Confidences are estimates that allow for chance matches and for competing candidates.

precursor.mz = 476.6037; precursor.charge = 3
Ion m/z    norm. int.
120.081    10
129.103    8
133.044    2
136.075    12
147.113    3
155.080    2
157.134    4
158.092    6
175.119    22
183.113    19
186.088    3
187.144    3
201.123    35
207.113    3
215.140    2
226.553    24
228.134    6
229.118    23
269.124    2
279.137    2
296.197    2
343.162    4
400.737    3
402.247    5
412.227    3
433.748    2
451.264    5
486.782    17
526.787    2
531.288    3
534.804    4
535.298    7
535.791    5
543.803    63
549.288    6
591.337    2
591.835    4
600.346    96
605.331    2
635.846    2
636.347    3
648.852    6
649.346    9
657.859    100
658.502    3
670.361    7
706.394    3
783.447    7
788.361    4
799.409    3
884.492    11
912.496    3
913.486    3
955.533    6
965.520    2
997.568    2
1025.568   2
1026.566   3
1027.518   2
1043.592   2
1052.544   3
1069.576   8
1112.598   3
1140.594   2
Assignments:
mz,ion
175.119,y1
402.247,y3
531.288,y4
400.737,y6 2+
451.264,y7 2+
486.782,y8 2+
543.803,y9 2+
600.346,y10 2+
657.859,y11 2+
229.118,b2
1026.566,b9
1140.594,b10
158.092,y1-NH3
670.361,y5-NH3
783.447,y6-NH3
884.492,y7-NH3
955.533,y8-NH3
1069.576,y9-NH3
534.804,y9-H2O 2+
591.337,y10-H2O 2+
591.835,y10-NH3 2+
648.852,y11-H2O 2+
649.346,y11-NH3 2+
201.123,a2
1112.598,a10
186.088,internal NA
187.144,internal TI-CO
215.140,internal TI
228.134,internal IN
343.162,internal DIN
Likeliest peptide: LDINATIRENLR
How sure: 99%
Formula: C60H106N20O20 | Calculated mass: 1426.7892 Da | Intensity explained: 75% | Cleavages seen: 10 of 11 | Residues the ladder does not order: I7-R8

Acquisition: Sample: Fervidobacterium changbaicum. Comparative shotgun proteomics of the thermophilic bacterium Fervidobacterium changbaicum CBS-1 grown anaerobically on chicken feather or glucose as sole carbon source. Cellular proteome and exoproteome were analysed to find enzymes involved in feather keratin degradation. The digesting enzyme was trypsin. The mass spectrometer was Orbitrap Exploris 480.